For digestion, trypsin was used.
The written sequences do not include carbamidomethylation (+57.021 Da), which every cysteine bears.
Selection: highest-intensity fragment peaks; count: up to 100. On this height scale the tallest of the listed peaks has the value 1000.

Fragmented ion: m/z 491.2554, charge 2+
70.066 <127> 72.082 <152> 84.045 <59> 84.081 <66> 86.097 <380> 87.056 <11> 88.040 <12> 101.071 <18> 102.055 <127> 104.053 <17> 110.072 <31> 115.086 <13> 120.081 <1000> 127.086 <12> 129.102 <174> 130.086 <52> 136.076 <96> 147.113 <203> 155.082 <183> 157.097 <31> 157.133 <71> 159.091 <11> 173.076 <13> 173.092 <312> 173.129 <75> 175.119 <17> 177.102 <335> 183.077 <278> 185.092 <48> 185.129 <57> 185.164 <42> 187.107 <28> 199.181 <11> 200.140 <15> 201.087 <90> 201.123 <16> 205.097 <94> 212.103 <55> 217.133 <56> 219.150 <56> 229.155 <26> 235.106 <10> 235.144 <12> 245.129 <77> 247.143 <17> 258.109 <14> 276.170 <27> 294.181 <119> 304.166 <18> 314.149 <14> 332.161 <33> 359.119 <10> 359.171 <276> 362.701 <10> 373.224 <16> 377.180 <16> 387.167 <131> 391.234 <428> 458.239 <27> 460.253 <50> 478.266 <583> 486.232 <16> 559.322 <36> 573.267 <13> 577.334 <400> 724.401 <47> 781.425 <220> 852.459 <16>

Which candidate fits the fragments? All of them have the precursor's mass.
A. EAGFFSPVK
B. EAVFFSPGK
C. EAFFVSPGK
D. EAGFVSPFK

Best fit: D
Matching b and y ions: 8 for A, 4 for B, 4 for C and 11 for D.

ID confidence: confident, 99%
Fragment assignments: {"Imm-P": 70.066, "Imm-V": 72.082, "Imm-E-H2O": 84.045, "Imm-K-NH3": 84.081, "a1+": 102.055, "Imm-F": 120.081, "y1-H2O+": 129.102, "y1-NH3+": 130.086, "y1+": 147.113, "internal-SP-CO": 157.097, "a2+": 173.092, "internal-GF-CO": 177.102, "b2-H2O+": 183.077, "internal-SP": 185.092, "internal-VS": 187.107, "b2+": 201.087, "internal-GF": 205.097, "internal-PF-CO": 217.133, "internal-FV-CO": 219.150, "internal-PF": 245.129, "internal-FV": 247.143, "b3+": 258.109, "y2-H2O+": 276.170, "y2+": 294.181, "internal-GFV": 304.166, "internal-SPF-H2O": 314.149, "internal-SPF": 332.161, "y6++": 362.701, "y3-H2O+": 373.224, "b4-H2O+": 387.167, "y3+": 391.234, "y4-H2O+": 460.253, "y4+": 478.266, "b5-H2O+": 486.232, "y5-H2O+": 559.322, "b6-H2O+": 573.267, "y5+": 577.334, "y6+": 724.401, "y7+": 781.425, "y8+": 852.459}